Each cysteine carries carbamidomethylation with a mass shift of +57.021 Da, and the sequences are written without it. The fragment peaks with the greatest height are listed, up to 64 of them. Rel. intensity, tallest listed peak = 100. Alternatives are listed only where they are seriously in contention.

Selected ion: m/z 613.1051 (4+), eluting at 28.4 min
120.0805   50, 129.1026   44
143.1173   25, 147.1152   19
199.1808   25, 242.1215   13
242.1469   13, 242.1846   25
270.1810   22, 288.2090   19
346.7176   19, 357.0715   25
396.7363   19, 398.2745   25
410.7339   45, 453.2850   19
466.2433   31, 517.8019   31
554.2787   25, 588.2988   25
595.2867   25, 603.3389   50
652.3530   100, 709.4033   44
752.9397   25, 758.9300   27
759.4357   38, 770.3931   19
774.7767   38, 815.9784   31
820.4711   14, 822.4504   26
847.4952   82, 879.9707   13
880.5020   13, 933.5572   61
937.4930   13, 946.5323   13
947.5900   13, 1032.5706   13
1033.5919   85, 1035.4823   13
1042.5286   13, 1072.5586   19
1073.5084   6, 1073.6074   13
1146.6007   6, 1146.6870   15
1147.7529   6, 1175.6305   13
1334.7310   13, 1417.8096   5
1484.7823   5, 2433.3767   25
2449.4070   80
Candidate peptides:
* KGLVVGHEIVGDVISVGDKVTSIK (prob. 0.90)
Formula: C109H189N29O34 | Matched intensity: 41% | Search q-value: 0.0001 | Observed mass: 2448.391 Da
What each peak is: 147.12 [y1] | 847.50 [y8] | 1033.59 [y10] | 1146.69 [y11] | 1417.81 [y14] | 709.40 [y14²⁺] | 758.93 [y15²⁺] | 398.27 [b4] | 820.47 [b8] | 410.73 [b8²⁺] | 933.56 [b9] | 129.10 [y1-H2O] | 2449.41 [p] | 270.18 [internal GLV] | 759.44 [y15²⁺ 13C]

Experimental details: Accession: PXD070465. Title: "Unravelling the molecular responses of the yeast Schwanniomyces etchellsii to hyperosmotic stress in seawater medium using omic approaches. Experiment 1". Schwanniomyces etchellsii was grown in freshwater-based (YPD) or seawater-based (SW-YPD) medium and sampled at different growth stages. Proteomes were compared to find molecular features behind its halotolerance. Recorded for this sample: organism: Schwanniomyces etchellsii; strain: CECT 11406; material: yeast cells. The protease here was trypsin. What were the spectra measured on? TripleTOF 6600+.